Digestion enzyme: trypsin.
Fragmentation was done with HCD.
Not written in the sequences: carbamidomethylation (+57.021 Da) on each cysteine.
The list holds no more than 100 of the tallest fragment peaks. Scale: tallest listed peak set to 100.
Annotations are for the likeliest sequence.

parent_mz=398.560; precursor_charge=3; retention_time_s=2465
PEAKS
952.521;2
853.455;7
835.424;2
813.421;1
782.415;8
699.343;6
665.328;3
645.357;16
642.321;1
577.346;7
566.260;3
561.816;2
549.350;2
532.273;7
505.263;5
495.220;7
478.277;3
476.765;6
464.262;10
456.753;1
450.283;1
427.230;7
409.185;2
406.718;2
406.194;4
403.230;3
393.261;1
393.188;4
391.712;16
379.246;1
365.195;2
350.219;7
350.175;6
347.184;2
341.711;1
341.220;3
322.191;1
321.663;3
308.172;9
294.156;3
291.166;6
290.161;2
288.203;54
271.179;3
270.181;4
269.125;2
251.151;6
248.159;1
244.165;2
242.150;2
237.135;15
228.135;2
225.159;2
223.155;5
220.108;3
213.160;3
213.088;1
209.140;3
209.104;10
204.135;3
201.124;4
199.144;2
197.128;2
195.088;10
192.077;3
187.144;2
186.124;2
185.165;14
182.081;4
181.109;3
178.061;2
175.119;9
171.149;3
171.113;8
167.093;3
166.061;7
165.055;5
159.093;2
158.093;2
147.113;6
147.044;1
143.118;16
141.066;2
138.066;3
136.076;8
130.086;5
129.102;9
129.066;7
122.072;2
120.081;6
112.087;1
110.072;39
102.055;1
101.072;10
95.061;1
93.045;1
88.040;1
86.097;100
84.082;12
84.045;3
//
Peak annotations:
175.12,y1
288.20,y2
403.23,y3
532.27,y4
645.36,y5
782.42,y6
391.71,y6^2+
853.46,y7
427.23,y7^2+
952.52,y8
476.77,y8^2+
561.82,y10^2+
129.07,b2
242.15,b3
341.22,b4
158.09,y1-NH3
271.18,y2-NH3
101.07,a2
143.12,int GI-CO
171.11,int GI
181.11,int AH-CO
185.17,int IV-CO
209.10,int AH
213.16,int IV
223.16,int HL-CO
251.15,int HL
270.18,int GIV
308.17,int VAH
495.22,int HLED
84.05,immonium E-H2O
86.10,immonium L/I
88.04,immonium D
102.06,immonium E
110.07,immonium H
112.09,immonium R-NH3
Best match: AGIVAHLEDLR
P(correct): 98%
Chemical formula: C52H88N16O16; Calculated monoisotopic mass: 1192.6564 Da; Matched intensity: 63%; Observed mass: 1192.658 Da; Stretches of unproven order: none